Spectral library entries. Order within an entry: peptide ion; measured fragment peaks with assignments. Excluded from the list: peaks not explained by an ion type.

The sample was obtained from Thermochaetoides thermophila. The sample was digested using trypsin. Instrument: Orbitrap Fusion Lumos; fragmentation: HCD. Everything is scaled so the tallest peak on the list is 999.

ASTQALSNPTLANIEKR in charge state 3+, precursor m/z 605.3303
(185.128,96) "int(AL)"
(202.082,69) "int(SN)"
(212.103,190) "int(NP)"
(230.113,306) "int(TQ)"
(242.113,173) "b3-H2O"
(283.140,71) "int(TQA-H2O)"
(301.151,126) "int(TQA)"
(303.214,209) "y2"
(370.172,68) "b4-H2O"
(388.183,62) "b4"
(432.256,115) "y3"
(459.220,64) "b5"
(521.306,787) "y9++"
(545.341,86) "y4"
(569.816,63) "y10-NH3++"
(578.328,261) "y10++"
(621.844,511) "y11++"
(659.383,270) "y5"
(678.385,447) "y12++"
(704.898,54) "y13-H2O++"
(705.394,102) "y13-NH3++"
(713.393,62) "y6-NH3"
(713.904,776) "y13++"
(730.420,621) "y6"
(768.927,92) "y14-H2O++"
(769.422,242) "y14-NH3++"
(777.933,180) "y14++"
(843.504,450) "y7"
(944.551,204) "y8"
(1041.604,999) "y9"
(1155.646,138) "y10"
(1225.653,53) "y11-NH3"
(1242.678,214) "y11"
Posterior probability: 99%